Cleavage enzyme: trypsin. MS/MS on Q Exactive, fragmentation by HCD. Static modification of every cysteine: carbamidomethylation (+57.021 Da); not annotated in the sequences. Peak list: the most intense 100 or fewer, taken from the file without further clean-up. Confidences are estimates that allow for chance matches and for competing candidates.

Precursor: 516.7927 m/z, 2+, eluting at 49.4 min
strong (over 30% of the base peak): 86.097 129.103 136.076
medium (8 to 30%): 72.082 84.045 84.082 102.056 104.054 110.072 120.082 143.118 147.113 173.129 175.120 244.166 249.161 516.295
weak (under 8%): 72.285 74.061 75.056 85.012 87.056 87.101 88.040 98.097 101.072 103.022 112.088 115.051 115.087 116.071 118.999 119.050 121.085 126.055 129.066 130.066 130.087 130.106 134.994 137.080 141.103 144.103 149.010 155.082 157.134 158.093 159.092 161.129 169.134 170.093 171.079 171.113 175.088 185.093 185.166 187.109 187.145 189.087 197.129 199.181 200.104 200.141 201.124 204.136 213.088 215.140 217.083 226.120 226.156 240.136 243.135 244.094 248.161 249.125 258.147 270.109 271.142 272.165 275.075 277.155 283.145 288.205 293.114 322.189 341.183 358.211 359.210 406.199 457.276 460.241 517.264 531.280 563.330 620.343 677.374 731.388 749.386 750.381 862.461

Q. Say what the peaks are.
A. 147.11 = y1 | 244.17 = y2 | 358.21 = y3 | 457.28 = y4 | 620.34 = y5 | 749.39 = y6 | 171.11 = b2 | 129.10 = y1-H2O | 130.09 = y1-NH3 | 226.16 = y2-H2O | 341.18 = y3-NH3 | 143.12 = a2 | 406.20 = int(IEY) | 72.08 = Imm-V | 84.05 = Imm-E-H2O | 84.08 = Imm-K-NH3 | 86.10 = Imm-L/I | 87.06 = Imm-N | 102.06 = Imm-E | 136.08 = Imm-Y | 87.10 = Imm-L/I isotope | 130.11 = y1-H2O isotope | 137.08 = Imm-Y isotope

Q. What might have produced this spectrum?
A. GIIEYVNPK
How sure: 99%

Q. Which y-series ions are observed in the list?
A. y1, y2, y3, y4, y5 and y6.

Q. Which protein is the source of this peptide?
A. Diguanylate cyclase (kuste3497, Q1Q2M0, Kuenenia stuttgartiensis), residues 549 to 557; number of other genes with the same peptide: 4.